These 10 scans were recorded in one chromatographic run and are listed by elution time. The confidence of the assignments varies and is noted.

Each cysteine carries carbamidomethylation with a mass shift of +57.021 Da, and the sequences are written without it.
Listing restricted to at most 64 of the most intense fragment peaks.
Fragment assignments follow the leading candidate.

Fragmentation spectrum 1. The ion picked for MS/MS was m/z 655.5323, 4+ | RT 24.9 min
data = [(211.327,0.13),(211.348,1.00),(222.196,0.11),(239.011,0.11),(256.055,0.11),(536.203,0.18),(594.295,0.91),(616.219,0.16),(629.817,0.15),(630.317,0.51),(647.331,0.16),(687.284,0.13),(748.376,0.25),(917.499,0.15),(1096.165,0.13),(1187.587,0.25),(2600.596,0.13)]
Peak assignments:
- y6, 748.376
- y10, 1187.587
- y10^2+, 594.295
- y11^2+, 629.817
- b9^2+, 536.203
- b10^2+, 616.219
- y11^2+ isotope, 630.317
Best match: PTVHCSNCDCQAPNDLGDRLCK via the M+2 peak, probability 0.60 or other, probability 0.40
Observed mass: 2618.100 Da (M+2 peak)

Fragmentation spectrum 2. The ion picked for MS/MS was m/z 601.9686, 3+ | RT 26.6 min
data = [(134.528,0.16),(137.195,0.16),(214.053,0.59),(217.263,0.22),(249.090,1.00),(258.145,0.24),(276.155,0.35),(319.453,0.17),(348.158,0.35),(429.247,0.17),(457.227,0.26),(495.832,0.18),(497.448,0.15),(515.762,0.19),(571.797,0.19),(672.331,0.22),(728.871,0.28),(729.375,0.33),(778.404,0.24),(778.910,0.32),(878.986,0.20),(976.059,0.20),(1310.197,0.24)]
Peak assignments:
- y2, 276.155
- y10^2+, 571.797
- y12^2+, 672.331
- y13^2+, 728.871
- y14^2+, 778.404
- b2, 249.090
- b3, 348.158
- y2-H2O, 258.145
- y13^2+ isotope, 729.375
- y14^2+ isotope, 778.910
Best match: TM(ox)VINSPQGLREAN(deam)EK, probability 0.90
Source protein: Glutathione synthetase (gshB, P73493); Observed mass: 1802.884 Da; Residues whose order the peaks leave open: T1-M2, N5-S6, P7-N14, E15-K16

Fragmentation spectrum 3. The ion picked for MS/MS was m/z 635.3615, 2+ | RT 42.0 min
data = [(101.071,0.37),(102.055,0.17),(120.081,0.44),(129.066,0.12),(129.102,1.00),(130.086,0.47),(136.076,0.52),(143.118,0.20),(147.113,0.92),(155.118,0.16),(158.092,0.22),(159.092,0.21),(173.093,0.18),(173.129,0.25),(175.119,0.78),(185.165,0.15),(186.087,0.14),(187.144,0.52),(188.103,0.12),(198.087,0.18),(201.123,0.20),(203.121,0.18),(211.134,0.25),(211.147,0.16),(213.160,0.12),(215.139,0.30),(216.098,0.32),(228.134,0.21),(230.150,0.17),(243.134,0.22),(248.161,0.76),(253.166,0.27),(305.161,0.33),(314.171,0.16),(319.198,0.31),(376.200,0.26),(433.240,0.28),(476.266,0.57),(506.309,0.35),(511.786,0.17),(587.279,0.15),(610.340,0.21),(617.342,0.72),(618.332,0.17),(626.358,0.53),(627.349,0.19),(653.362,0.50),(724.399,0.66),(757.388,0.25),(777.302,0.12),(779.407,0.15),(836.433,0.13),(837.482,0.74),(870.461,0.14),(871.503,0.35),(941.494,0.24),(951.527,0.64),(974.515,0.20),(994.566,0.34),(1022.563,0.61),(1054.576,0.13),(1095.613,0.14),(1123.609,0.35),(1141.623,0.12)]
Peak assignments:
- y1, 147.113
- y2, 248.161
- y3, 319.198
- y4, 433.240
- y9, 974.515
- b5, 653.362
- b6, 724.399
- b7, 837.482
- b8, 951.527
- b8^2+, 476.266
- b9, 1022.563
- b9^2+, 511.786
- b10, 1123.609
- y1-H2O, 129.102
- y1-NH3, 130.086
- y2-H2O, 230.150
- a9, 994.566
- a10, 1095.613
- p-H2O^2+, 626.358
- imm. E, 102.055
Best match: (+26)-LRIEDALNATK, probability 0.35 or (+26)-LRLEDAINATK, probability 0.35 or other, probability 0.30
Mass alone cannot separate the I and L versions.
Observed mass: 1268.708 Da

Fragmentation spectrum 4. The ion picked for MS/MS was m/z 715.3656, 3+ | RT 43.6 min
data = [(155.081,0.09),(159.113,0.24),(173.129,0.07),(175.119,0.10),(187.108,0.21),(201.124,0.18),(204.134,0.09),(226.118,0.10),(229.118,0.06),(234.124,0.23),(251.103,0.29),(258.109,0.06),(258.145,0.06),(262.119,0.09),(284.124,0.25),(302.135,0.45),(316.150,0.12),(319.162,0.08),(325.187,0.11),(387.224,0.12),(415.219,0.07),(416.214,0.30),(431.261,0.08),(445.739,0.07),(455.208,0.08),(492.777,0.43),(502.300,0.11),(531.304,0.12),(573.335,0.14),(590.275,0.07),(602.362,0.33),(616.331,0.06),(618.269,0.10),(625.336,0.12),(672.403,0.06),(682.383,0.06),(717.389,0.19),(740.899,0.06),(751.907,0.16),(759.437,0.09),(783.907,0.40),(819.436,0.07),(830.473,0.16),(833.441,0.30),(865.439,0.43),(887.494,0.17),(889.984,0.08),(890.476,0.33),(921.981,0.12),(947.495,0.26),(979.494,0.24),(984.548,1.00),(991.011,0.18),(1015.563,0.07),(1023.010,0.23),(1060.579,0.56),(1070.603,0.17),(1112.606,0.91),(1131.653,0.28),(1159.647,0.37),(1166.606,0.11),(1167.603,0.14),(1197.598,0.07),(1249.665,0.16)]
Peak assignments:
- y1, 175.119
- y5, 602.362
- y6, 717.389
- y7, 830.473
- y10, 1112.606
- y11, 1249.665
- y11^2+, 625.336
- y14^2+, 783.907
- y15^2+, 865.439
- y16^2+, 921.981
- y17^2+, 979.494
- y18^2+, 1023.010
- b2, 187.108
- b3, 302.135
- b4, 415.219
- y11-H2O^2+, 616.331
- y14-CH4SO^2+, 751.907
- y15-CH4SO^2+, 833.441
- y16-CH4SO^2+, 889.984
- y17-CH4SO^2+, 947.495
- y18-CH4SO^2+, 991.011
- b3-H2O, 284.124
- a2, 159.113
- a4, 387.224
- int(SDL), 316.150
- int(GM(ox)IH), 455.208
Best match: VSDLYGM(ox)IHPNALN(deam)NLTVR, probability 0.98
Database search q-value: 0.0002; Source protein: Rehydrin (slr1198, P73348); Observed mass: 2143.075 Da; Residues whose order the peaks leave open: G6-I8, P10-A12, N15-V18

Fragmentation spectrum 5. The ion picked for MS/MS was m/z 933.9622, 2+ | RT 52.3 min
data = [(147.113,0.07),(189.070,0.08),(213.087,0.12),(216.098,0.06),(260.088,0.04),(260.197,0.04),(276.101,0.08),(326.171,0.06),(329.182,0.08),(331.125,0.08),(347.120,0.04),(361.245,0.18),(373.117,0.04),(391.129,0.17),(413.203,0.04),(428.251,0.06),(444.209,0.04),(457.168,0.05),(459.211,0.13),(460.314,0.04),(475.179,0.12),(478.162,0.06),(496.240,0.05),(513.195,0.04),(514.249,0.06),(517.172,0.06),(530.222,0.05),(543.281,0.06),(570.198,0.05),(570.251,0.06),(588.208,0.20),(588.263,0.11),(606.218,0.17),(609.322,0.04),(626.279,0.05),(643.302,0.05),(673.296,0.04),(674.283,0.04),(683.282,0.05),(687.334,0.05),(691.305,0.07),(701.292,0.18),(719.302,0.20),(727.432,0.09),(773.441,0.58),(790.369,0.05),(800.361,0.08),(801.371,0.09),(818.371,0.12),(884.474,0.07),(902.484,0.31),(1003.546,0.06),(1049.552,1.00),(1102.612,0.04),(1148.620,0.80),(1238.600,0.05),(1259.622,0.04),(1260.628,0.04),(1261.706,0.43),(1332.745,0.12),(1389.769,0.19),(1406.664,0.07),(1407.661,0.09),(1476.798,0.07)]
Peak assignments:
- y1, 147.113
- y2, 260.197
- y3, 361.245
- y4, 460.314
- y7, 773.441
- y8, 902.484
- y9, 1049.552
- y10, 1148.620
- y11, 1261.706
- y12, 1332.745
- y13, 1389.769
- y14, 1476.798
- b2, 189.070
- b3, 276.101
- b4, 391.129
- b5, 478.162
- b7, 606.218
- b8, 719.302
- b9, 818.371
- y8-H2O, 884.474
- b4-H2O, 373.117
- b6-H2O, 517.172
- b7-H2O, 588.208
- b8-H2O, 701.292
- b9-H2O, 800.361
- a8, 691.305
- int(PS(fo)), 213.087
- int(SGA), 216.098
- int(GSD), 260.088
- int(SGAL), 329.182
- int(DSGA), 331.125
- int(GSDS), 347.120
- int(PS(fo)TV), 413.203
- int(PS(fo)TVT), 514.249
Best match: MGSDSGALVFEPS(fo)TVTIK, probability 0.55 or MGSDSGALVFEPST(fo)VTIK, probability 0.35
The fragments leave the site open.
Source protein: Plastocyanin (petE, P21697); Observed mass: 1865.910 Da

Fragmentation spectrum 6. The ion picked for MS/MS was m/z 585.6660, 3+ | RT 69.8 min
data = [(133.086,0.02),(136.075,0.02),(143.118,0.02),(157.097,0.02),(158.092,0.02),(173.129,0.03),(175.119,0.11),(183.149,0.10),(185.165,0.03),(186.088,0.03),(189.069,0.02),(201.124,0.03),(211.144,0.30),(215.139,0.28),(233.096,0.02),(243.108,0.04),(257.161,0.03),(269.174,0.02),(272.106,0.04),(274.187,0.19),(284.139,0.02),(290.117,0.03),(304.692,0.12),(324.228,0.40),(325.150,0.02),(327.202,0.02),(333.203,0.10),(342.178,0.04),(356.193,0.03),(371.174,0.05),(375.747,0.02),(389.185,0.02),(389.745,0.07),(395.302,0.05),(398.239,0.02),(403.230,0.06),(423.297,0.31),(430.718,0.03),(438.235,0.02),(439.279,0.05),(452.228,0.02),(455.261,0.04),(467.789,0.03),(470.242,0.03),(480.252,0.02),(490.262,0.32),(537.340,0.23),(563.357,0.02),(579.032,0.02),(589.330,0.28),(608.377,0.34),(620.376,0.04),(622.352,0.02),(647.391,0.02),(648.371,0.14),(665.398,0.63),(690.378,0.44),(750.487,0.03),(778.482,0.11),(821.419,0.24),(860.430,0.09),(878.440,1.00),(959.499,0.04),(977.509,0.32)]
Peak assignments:
- y1, 175.119
- y2, 274.187
- y3, 403.230
- y4, 490.262
- y5, 589.330
- y6, 690.378
- y7, 821.419
- y8, 878.440
- y9, 977.509
- b2, 211.144
- b3, 324.228
- b4, 423.297
- b5, 537.340
- b6, 608.377
- b7, 665.398
- b8, 778.482
- y1-NH3, 158.092
- y2-NH3, 257.161
- y8-H2O, 860.430
- y8-H2O^2+, 430.718
- y9-H2O, 959.499
- y9-H2O^2+, 480.252
- b7-H2O, 647.391
- b7-NH3, 648.371
- a2, 183.149
- a4, 395.302
- a8, 750.487
- int(VG), 157.097
- int(TV-CO), 173.129
- int(NA), 186.088
- int(GM), 189.069
- int(TV), 201.124
- int(MT), 233.096
- int(NAG), 243.108
- int(GMT-H2O), 272.106
- int(GMT), 290.117
- int(LVN), 327.202
- int(VNAG), 342.178
- int(NAGI), 356.193
- int(VGMT), 389.185
- int(ALVN), 398.239
Best match: (+26)-IALVNAGIVGMTVSEVR, probability 0.90
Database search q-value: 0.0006; Source protein: Nitrogen regulatory protein P-II (glnB, Q55247); Observed mass: 1753.976 Da; Residues whose order the peaks leave open: I1-A2

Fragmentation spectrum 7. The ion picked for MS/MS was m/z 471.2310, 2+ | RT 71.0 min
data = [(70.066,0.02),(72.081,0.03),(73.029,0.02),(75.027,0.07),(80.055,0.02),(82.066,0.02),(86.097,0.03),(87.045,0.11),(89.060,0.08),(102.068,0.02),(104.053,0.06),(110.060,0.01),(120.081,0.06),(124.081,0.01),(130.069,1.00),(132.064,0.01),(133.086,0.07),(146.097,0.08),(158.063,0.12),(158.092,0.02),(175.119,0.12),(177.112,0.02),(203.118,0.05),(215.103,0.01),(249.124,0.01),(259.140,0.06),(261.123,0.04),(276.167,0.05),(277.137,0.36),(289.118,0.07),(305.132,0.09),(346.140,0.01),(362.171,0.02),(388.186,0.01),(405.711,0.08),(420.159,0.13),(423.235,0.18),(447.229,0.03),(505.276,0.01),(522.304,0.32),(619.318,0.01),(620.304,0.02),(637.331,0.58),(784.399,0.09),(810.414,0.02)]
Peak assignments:
- y1, 175.119
- y2, 276.167
- y3, 423.235
- y4, 522.304
- y5, 637.331
- y6, 784.399
- b1, 158.063
- b2, 305.132
- b3, 420.159
- y1-NH3, 158.092
- y2-NH3, 259.140
- y4-NH3, 505.276
- y5-H2O, 619.318
- y5-NH3, 620.304
- a1, 130.069
- a2, 277.137
- int(DV), 215.103
- int(FT), 249.124
- int(FDV), 362.171
- imm. V, 72.081
- imm. M, 104.053
- imm. F, 120.081
Best match: (+26)-MFDVFTR, probability 0.85 or other, probability 0.15
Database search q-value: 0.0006; Source protein: C-phycocyanin beta subunit (cpcB, Q54714); Observed mass: 940.447 Da; Residues whose order the peaks leave open: none

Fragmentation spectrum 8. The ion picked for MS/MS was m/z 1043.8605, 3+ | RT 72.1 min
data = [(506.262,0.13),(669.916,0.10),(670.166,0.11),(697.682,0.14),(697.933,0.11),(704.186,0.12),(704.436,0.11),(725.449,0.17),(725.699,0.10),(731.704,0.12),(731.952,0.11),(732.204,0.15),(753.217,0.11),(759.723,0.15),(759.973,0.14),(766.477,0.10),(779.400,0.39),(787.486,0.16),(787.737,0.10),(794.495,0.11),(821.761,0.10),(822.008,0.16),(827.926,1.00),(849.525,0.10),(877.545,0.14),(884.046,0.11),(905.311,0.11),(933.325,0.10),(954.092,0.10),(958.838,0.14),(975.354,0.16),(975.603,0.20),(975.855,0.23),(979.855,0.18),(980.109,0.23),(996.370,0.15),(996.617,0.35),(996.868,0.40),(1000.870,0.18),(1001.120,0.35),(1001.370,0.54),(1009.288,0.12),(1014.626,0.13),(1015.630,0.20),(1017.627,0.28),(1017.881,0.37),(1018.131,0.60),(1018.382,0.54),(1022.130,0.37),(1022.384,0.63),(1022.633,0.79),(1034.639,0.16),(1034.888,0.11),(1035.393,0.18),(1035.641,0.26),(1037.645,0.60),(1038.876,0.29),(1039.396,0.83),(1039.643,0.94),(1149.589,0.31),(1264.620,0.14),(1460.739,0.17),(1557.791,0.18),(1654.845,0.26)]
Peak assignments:
- y10, 1149.589
- y11, 1264.620
- y13, 1460.739
- y14, 1557.791
- y14^2+, 779.400
- y15, 1654.845
- y15^2+, 827.926
Best match: ELMTDLGITLATSEPPPVN(deam)TAVEEFIANR, probability 0.55 or other, probability 0.45
Observed mass: 3128.560 Da

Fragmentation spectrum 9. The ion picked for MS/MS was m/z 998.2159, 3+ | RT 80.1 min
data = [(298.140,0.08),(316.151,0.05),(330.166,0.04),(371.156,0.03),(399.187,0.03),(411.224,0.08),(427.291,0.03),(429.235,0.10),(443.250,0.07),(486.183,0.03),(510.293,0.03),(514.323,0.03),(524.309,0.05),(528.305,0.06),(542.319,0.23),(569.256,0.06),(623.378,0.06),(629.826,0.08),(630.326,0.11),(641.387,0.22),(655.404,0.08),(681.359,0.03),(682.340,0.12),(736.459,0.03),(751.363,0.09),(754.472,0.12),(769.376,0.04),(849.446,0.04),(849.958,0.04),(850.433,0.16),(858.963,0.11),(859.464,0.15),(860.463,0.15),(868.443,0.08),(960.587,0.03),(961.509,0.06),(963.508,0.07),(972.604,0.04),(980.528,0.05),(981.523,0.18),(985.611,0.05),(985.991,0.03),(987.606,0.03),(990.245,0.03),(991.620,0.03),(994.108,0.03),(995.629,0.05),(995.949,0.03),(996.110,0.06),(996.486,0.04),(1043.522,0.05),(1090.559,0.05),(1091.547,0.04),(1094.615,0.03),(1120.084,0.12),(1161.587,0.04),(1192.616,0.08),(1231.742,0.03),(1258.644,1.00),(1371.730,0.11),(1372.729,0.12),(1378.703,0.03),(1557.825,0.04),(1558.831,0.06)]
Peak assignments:
- y7, 860.463
- y8, 961.509
- y9, 1090.559
- y10, 1161.587
- y11, 1258.644
- y11^2+, 629.826
- y12, 1371.730
- y14, 1557.825
- y20^2+, 1120.084
- b3, 316.151
- b4, 429.235
- b5, 542.319
- b6, 641.387
- b7, 754.472
- b3-H2O, 298.140
- b4-H2O, 411.224
- b5-H2O, 524.309
- b6-H2O, 623.378
- b7-H2O, 736.459
- b11-NH3, 1192.616
- a5, 514.323
- int(DTL), 330.166
- int(PAET), 399.187
- int(TLIV), 427.291
- int(DTLI), 443.250
- int(PN(deam)N(deam)QL), 569.256
- int(PN(deam)N(deam)QLL), 682.340
- y11^2+ isotope, 630.326
- y12 isotope, 1372.729
- y14 isotope, 1558.831
Best match: VDTLIVIPN(deam)N(deam)QLLSVIPAETPLQEAFR, probability 0.55 or VDTLIVIPN(deam)NQ(deam)LLSVIPAETPLQEAFR, probability 0.20 or VDTLIVIPNN(deam)Q(deam)LLSVIPAETPLQEAFR, probability 0.10
The fragments leave the site open.
Source protein: Cell division protein FtsZ (ftsZ, P73456); Observed mass: 2991.626 Da

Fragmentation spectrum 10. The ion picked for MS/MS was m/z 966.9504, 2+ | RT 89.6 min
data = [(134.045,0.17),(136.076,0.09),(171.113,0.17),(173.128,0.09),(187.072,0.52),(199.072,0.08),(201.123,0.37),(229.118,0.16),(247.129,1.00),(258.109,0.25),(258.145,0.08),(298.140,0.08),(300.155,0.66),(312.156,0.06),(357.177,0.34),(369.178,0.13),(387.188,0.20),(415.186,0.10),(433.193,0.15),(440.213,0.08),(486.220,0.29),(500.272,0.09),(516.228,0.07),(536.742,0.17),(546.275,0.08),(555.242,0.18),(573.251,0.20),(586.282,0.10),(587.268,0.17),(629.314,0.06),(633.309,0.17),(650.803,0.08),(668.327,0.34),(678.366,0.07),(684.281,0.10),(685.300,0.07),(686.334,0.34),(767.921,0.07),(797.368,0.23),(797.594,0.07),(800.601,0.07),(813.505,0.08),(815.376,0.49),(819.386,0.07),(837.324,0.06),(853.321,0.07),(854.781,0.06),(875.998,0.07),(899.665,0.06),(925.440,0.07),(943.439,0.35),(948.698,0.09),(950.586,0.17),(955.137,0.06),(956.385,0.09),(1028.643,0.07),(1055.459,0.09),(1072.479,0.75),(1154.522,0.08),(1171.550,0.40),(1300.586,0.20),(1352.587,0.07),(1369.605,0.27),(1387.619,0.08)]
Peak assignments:
- y1, 134.045
- y2, 247.129
- y4, 433.193
- y5, 546.275
- y6, 633.309
- b2, 229.118
- b3, 357.177
- b4, 486.220
- b5, 573.251
- b6, 686.334
- b7, 815.376
- b8, 943.439
- b9, 1072.479
- b10, 1171.550
- b11, 1300.586
- b12, 1387.619
- y4-H2O, 415.186
- b5-H2O, 555.242
- b6-H2O, 668.327
- b7-H2O, 797.368
- b9-NH3, 1055.459
- b10-NH3, 1154.522
- b12-H2O, 1369.605
- a2, 201.123
- int(LG), 171.113
- int(GE), 187.072
- int(QE), 258.109
- int(SLG), 258.145
- int(LGE), 300.155
- int(ESLG), 387.188
Best match: N(deam)LQESLEQEVESLGELD, probability 0.95
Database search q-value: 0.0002; Source protein: Slr0443 protein (slr0443, P74379); Observed mass: 1931.886 Da; Residues whose order the peaks leave open: N1-L2, G14-E15

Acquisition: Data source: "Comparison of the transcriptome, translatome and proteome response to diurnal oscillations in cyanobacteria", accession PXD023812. Source organism: Synechocystis sp. PCC 6803 substr. GT-I. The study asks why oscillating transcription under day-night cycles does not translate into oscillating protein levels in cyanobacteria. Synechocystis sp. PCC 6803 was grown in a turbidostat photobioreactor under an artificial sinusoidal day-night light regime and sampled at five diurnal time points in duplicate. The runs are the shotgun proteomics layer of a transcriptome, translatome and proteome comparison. Sample details: strain: PCC 6803 substrain GT-I; material: cells; medium: BG-11; setting: turbidostat photobioreactor, artificial day-night light regime, 7% CO2. The peptides result from digestion with trypsin. Fragmentation: HCD; instrument: Q Exactive HF.